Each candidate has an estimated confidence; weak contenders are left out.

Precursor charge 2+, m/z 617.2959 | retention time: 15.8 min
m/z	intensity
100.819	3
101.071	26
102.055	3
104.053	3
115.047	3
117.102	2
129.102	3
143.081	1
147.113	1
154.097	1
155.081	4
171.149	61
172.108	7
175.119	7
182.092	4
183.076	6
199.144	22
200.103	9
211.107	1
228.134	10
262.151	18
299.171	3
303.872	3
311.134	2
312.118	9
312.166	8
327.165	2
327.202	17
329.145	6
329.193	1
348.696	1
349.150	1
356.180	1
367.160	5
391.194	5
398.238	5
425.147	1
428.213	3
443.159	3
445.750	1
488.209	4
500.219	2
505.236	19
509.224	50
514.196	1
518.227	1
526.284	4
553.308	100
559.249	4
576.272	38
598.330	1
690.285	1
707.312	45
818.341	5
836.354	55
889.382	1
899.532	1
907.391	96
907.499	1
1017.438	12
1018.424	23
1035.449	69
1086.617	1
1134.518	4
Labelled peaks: 175.119 y1, 262.151 y2, 391.194 y3, 505.236 y4, 576.272 y5, 707.312 y6, 836.354 y7, 907.391 y8, 1035.449 y9, 518.227 y9++, 1134.518 y10, 199.144 b2, 327.202 b3, 398.238 b4, 488.209 y4-NH3, 559.249 y5-NH3, 690.285 y6-NH3, 818.341 y7-H2O, 889.382 y8-H2O, 1017.438 y9-H2O, 1018.424 y9-NH3, 509.224 y9-H2O++, 171.149 a2, 172.108 internal QA-CO, 200.103 internal QA, 228.134 internal VQ, 299.171 internal VQA, 311.134 internal QAE-H2O, 329.145 internal QAE, 428.213 internal VQAE, 101.071 imm(Q), 102.055 imm(E), 104.053 imm(M)
Shortlist:
1. VVQAEMANESR	secure
PTMs: none; Formula: C49H84N16O19S; Precursor mass error: -3.8 ppm; Explained intensity: 78%; Protein's organism: Homo sapiens; Precursor neutral mass: 1232.577 Da; Order not shown by the fragments: none

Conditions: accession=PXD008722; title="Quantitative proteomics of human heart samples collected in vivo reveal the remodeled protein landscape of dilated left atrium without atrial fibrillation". The biological material was derived from Homo sapiens. Experimental condition: material: right atrium biopsy; clinical group: mitral valve regurgitation; fraction: 1. Peptides were produced with trypsin as the protease. For these measurements the instrument was Q Exactive and fragmentation was done by HCD.